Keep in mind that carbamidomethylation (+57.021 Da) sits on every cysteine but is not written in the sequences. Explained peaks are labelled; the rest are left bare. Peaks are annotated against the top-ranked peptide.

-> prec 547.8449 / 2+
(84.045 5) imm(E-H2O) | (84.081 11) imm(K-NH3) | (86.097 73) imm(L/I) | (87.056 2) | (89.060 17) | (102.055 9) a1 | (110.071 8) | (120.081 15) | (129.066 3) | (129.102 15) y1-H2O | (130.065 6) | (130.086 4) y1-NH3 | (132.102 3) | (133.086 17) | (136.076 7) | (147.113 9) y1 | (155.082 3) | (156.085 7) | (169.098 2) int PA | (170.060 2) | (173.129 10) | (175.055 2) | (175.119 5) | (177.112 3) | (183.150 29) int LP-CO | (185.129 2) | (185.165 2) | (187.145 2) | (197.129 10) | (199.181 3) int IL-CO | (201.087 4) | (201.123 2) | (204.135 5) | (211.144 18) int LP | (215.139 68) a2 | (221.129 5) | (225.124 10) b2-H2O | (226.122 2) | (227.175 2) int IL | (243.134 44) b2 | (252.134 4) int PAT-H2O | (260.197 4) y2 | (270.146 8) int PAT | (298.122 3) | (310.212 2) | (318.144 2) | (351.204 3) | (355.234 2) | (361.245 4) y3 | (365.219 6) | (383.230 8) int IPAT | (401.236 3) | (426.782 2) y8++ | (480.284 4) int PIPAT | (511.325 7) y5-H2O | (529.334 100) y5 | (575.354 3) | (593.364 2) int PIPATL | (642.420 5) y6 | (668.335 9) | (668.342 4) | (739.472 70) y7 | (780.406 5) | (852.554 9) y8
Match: EILPIPATLK (0.99)
Formula: C52H91N11O14
Monoisotopic mass: 1093.6747 Da
Precursor error: +0.5 ppm
Explained intensity: 74%
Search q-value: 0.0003
Source protein: MAP-homologous protein 1 (MHP1, P43638)
Protein positions: 650-659
Protein's organism: Saccharomyces cerevisiae

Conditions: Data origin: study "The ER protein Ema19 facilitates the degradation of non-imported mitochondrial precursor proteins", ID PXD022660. The study's record names Chlamydomonas reinhardtii and Saccharomyces cerevisiae. Sample details: material: cell lysate; medium: full medium with 2% glucose; extract: GFP-Trap co-immunoprecipitation, on-bead tryptic digest. The digest was prepared with trypsin. Spectrometer: Q Exactive HF. Where isotope peaks gave a fragment's charge, it was converted to its singly charged m/z.